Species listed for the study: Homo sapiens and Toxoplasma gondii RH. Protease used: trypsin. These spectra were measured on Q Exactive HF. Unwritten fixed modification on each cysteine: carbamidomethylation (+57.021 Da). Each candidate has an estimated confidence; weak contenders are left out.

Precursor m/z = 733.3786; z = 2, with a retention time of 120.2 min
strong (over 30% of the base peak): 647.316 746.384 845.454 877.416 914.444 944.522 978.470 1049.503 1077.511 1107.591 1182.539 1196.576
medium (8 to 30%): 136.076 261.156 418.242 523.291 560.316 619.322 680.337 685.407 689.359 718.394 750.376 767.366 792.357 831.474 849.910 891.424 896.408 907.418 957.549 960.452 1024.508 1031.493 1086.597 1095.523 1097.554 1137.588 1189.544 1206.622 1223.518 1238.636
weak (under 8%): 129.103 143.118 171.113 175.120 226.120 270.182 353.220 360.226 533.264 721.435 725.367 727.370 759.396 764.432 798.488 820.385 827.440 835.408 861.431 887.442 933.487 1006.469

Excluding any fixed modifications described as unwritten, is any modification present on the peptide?
No modification to report.

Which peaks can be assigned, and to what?
* 175.120 = y1 +R
* 560.316 = y5
* 689.359 = y6 +E
* 877.416 = y8 +GM
* 978.470 = y9 +T
* 1049.503 = y10 +A
* 1196.576 = y11 +F
* 171.113 = b2 +GL
* 270.182 = b3 +V
* 960.452 = y9-H2O
* 1031.493 = y10-H2O
* 143.118 = a2

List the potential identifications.
GLVFATGMETQVGR
Estimated confidence: confident, 99%
Probably mixed in: GLSEDTTEETLKESFDGSVR, charge 3, m/z 734.02; its peaks: y4 418.242, y6 680.337, y7 767.366, y8 896.408, y9 1024.508, y10 1137.588, y11 1238.636